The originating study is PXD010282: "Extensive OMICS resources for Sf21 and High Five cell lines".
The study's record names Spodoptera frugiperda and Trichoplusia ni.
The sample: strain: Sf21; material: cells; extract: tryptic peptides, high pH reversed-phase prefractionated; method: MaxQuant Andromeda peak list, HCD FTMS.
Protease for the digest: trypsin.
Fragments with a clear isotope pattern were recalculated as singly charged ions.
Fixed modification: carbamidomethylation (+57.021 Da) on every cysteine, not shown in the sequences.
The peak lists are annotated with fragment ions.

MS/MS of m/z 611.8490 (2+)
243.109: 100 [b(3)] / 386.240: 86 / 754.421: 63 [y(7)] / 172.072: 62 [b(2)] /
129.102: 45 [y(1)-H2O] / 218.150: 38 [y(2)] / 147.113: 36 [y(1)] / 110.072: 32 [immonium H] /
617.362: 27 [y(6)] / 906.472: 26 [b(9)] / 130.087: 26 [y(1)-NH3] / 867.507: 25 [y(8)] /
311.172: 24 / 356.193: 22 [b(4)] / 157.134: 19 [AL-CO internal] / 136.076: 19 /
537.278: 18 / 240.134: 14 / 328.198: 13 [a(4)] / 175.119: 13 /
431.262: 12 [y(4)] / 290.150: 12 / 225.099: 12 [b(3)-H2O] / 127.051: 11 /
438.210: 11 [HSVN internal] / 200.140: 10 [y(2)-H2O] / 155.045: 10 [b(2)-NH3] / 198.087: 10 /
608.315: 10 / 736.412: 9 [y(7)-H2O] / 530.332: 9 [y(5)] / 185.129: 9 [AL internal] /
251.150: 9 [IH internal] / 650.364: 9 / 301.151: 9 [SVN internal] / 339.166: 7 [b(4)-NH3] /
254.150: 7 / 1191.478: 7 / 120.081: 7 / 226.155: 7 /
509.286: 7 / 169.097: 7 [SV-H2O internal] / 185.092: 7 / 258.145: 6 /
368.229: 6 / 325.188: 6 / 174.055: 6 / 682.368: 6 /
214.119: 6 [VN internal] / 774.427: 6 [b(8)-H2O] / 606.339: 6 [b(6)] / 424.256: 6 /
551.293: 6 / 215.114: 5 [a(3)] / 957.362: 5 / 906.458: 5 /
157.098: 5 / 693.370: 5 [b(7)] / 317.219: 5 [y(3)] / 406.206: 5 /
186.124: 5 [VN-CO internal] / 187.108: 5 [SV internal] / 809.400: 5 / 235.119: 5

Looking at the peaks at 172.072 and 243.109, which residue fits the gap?
Difference 71.037, in line with alanine (A) (residue mass 71.037).

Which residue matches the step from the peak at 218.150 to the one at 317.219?
The separation is 99.069, consistent with valine (V) at residue mass 99.068.

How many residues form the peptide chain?
The peptide has 12 residues.

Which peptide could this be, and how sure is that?
GNALIHSVNVAK
Confidence: very strong

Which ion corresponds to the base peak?
The signal at m/z 243.109 is annotated b(3): the first 3 residues (GNA), charge 1+.

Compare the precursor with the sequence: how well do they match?
With a calculated m/z of 611.8488, the error comes to +0.4 ppm.